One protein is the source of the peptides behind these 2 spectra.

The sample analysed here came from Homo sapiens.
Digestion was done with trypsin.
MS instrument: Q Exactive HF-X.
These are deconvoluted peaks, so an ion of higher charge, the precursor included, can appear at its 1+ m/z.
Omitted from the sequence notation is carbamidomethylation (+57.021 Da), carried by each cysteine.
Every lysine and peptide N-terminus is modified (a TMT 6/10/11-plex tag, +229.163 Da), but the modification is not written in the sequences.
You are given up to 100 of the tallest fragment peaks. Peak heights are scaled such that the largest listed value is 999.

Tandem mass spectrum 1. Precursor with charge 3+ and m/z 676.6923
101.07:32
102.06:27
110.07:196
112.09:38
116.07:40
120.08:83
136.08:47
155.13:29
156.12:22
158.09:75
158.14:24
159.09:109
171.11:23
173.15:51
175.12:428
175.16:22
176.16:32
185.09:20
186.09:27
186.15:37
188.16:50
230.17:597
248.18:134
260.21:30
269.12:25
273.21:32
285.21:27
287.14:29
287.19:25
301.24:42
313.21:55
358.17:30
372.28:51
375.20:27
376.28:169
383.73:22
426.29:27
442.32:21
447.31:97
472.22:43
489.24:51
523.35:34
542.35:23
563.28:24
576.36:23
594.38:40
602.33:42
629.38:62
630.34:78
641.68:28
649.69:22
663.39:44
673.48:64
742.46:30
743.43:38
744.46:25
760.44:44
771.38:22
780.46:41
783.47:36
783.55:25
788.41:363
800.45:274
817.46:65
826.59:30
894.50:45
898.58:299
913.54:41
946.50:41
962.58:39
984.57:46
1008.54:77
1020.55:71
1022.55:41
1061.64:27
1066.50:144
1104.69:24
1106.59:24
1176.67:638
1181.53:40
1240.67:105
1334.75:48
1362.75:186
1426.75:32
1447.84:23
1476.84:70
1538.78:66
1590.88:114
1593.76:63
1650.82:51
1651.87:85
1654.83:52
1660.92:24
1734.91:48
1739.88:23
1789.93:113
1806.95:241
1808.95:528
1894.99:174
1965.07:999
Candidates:
- M[Oxidation]LKDYDWINAER (0.99)
Marked peaks: Imm-E = 102.06 | Imm-R-NH3 = 112.09 | Imm-Y = 136.08 | y(1)-NH3 = 158.09 | Imm-W = 159.09 | y(1) = 175.12 | whole tag = 230.17 | y(2)-NH3 = 287.14 | y(3)-NH3 = 358.17 | y(3) = 375.20 | b(2)-CH4SO = 426.29 | y(4)-NH3 = 472.22 | y(4) = 489.24 | y(5) = 602.33 | y(6)-NH3 = 771.38 | b(3)-CH4SO = 783.55 | y(6) = 788.41 | b(4)-CH4SO = 898.58 | b(4) = 962.58 | b(5)-CH4SO = 1061.64 | y(8) = 1066.50 | b(6)-CH4SO = 1176.67 | y(9) = 1181.53 | b(6) = 1240.67 | b(7)-CH4SO = 1362.75 | b(7) = 1426.75 | y(10) = 1538.78 | y(11) = 1651.87 | b(10)-CH4SO = 1660.92

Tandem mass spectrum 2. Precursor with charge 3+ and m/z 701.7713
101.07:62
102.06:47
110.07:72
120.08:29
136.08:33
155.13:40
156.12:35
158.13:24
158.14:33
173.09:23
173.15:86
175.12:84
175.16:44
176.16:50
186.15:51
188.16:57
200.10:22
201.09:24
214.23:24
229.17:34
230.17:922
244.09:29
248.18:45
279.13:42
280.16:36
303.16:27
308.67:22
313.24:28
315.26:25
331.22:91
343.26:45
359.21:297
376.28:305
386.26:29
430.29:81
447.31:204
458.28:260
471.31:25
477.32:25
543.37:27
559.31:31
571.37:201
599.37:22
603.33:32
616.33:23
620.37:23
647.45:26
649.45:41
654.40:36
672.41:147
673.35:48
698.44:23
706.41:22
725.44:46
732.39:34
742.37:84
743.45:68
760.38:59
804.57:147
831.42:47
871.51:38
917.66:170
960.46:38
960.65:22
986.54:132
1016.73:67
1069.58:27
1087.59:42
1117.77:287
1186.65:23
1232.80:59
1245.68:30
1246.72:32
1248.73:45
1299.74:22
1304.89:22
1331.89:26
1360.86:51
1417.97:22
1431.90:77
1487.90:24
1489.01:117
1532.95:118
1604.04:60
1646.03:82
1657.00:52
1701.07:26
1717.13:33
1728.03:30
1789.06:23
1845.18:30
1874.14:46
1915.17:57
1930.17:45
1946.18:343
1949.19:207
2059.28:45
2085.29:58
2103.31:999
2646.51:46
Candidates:
- EVITAQDTVIKAK (0.99)
Marked peaks: Imm-Q = 101.07 | Imm-E = 102.06 | whole tag = 230.17 | a(1) = 331.22 | b(1) = 359.21 | y(1) = 376.28 | a(2) = 430.29 | y(2) = 447.31 | b(2) = 458.28 | a(3) = 543.37 | b(3) = 571.37 | b(4)-H2O = 654.40 | b(4) = 672.41 | b(5)-H2O = 725.44 | b(5) = 743.45 | y(3) = 804.57 | b(6) = 871.51 | y(4) = 917.66 | b(7) = 986.54 | y(5) = 1016.73 | b(8)-H2O = 1069.58 | b(8) = 1087.59 | y(6) = 1117.77 | b(9) = 1186.65 | y(7) = 1232.80 | b(10) = 1299.74 | y(8) = 1360.86 | y(9) = 1431.90 | y(10) = 1532.95 | y(11) = 1646.03 | b(11) = 1657.00 | b(12) = 1728.03 | parent = 2103.31

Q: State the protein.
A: Structural maintenance of chromosomes protein 2 (SMC2, O95347).

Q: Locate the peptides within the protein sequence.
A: EVITAQDTVIKAK (880-892), MLKDYDWINAER (934-945).

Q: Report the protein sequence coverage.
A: 2% of the sequence (25 out of 1197 residues).